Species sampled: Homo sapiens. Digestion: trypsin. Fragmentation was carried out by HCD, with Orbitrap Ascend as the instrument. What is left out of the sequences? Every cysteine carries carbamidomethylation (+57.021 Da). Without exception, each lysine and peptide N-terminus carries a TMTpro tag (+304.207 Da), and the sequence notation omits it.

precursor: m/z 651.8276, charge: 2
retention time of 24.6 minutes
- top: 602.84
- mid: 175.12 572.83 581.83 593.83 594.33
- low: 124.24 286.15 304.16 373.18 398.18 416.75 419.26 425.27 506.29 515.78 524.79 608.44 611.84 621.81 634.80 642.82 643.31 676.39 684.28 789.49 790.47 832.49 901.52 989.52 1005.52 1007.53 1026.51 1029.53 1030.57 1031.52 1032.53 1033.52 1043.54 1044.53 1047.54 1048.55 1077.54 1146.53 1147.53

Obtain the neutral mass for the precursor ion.
1301.641 Da. Working: subtract the proton mass 1.00728 from the m/z, then multiply by 2.

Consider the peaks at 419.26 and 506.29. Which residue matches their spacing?
The gap equals 87.03 and corresponds to serine (S), which has a residue mass of 87.03.

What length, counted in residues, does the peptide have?
8 residues long.

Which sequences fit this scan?
NSLGRS[+79.9663]ER (prob. 0.99)

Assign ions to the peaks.
602.84 precursor-H3PO4²⁺; 175.12 y1; 1030.57 b7-H3PO4; 901.52 b6-H3PO4; 643.31 precursor-NH3²⁺; 304.16 y2; 373.18 y3-H3PO4; 642.82 precursor-H2O²⁺; 515.78 b7-H3PO4²⁺; 416.75 b5²⁺; 419.26 b1; 832.49 b5; 506.29 b2; 286.15 y2-H2O; 676.39 b4; 684.28 y5

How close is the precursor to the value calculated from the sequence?
Compared with the calculated m/z (651.8280), the error amounts to -0.6 ppm.

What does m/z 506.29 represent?
What appears at m/z 506.29 is b2, namely the first 2 residues (NS), charge 1+.

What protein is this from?
Bridge-like lipid transfer protein family member 1 (BLTP1, Q2LD37), residues 2656 to 2663.